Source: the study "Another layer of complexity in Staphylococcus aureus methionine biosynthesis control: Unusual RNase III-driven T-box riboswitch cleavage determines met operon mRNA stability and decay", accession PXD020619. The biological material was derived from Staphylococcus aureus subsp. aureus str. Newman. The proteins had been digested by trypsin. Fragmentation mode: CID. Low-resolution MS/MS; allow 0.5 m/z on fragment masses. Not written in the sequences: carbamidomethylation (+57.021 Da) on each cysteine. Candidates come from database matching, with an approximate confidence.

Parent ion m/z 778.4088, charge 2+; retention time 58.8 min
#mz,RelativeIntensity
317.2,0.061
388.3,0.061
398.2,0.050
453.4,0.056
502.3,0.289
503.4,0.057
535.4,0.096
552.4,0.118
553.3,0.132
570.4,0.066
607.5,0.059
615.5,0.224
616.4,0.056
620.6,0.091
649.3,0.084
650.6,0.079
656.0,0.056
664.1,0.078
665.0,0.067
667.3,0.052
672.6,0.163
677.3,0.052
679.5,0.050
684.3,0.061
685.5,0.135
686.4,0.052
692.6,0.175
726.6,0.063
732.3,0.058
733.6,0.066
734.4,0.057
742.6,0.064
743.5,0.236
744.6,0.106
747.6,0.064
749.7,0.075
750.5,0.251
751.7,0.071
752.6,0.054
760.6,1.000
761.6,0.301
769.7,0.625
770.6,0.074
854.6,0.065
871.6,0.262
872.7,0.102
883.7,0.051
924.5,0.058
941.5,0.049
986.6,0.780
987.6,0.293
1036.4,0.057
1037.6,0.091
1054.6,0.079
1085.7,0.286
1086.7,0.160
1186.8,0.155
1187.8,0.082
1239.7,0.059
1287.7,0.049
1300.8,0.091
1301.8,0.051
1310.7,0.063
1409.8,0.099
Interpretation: GPTNTVDQQINAAVK (very strong, 99%)
Elemental formula: C65H110N20O24
Precursor mass error: +1.8 ppm
Bond coverage: 12 of 14
Taxon: Staphylococcus aureus
Measured neutral mass: 1554.803 Da
Specificity: one end was not made by the enzyme
Peak annotations:
ion	m/z
y9	986.6
parent-18^2+	769.7
y9 isotope	987.6
y5	502.3
y10	1085.7
y8	871.6
y7	743.5
y6	615.5
y13-18^2+	692.6
y10 isotope	1086.7
y11	1186.8
b7	685.5
b6-17	553.3
b6-18	552.4
y7 isotope	744.6
y8 isotope	872.7
b14	1409.8
y12	1300.8
b10-17	1037.6
y11 isotope	1187.8
b10	1054.6
b6	570.4
y8-17	854.6
y7-17	726.6
b13	1310.7
y4	388.3
y3	317.2
b12	1239.7
b9-17	924.5
y5 isotope	503.4
y6 isotope	616.4
b5-18	453.4
b7-18	667.3
b7 isotope	686.4
y12 isotope	1301.8
b9	941.5